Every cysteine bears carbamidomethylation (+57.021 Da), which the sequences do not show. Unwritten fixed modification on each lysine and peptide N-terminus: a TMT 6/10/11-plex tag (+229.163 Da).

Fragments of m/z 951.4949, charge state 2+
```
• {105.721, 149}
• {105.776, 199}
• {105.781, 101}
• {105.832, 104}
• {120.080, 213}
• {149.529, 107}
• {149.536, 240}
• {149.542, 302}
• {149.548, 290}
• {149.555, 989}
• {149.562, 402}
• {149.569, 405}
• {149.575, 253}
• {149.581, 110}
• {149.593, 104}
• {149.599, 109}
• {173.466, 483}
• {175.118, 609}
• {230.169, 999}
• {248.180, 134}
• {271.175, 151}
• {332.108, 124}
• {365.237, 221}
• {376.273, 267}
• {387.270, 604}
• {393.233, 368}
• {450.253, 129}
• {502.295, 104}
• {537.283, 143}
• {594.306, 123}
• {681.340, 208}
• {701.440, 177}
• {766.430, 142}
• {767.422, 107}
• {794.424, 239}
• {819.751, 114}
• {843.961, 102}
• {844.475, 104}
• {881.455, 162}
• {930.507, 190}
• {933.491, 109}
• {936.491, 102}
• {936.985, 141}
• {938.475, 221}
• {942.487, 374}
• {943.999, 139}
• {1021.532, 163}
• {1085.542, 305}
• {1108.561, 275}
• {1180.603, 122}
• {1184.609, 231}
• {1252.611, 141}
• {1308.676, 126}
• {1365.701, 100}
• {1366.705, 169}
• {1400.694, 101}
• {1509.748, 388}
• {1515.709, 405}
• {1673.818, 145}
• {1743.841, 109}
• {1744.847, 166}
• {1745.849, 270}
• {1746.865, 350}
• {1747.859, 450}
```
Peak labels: 120.080 = imm. F; 175.118 = y1; 230.169 = tag ion; 271.175 = y2-NH3; 332.108 = int SQ(+0.98)D; 365.237 = a1; 387.270 = y3; 393.233 = b1; 450.253 = b2; 502.295 = y4; 537.283 = b3; 594.306 = b4; 681.340 = b5; 766.430 = a6; 794.424 = b6; 881.455 = b7; 938.475 = b8; 942.487 = precursor-H2O²⁺; 1021.532 = y9; 1085.542 = b9; 1108.561 = y10; 1184.609 = b10; 1308.676 = y12; 1365.701 = y13; 1400.694 = b12; 1509.748 = y15; 1515.709 = b13
Best hit: YGSGSLSGFVSQ(+0.98)DVLR
Confidence: very strong, 98%
Mods: deamidation on Q12 | Molecular formula: C81[13C]4H133N20[15N]O28 | Monoisotopic mass: 1900.9733 Da | Error: +1.0 ppm | Explained intensity: 48% | Bonds covered: 13 of 15 | Protein's organism: Chaetomium thermophilum | Neutral mass: 1900.975 Da | Order taken from the database: S11-Q12, V14-L15

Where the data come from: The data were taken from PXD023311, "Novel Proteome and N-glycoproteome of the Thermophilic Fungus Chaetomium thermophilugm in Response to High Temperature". The sample under study is from Thermochaetoides thermophila. Sample conditions: strain: CGMCC 3.17990; material: mycelium; medium: CCM medium; time: 3 days growth; temperature: 30, 50 and 55 °C mixed in one TMT set; fraction: 3. The proteins underwent trypsin digestion. MS2 spectra: HCD, acquired on Q Exactive Plus.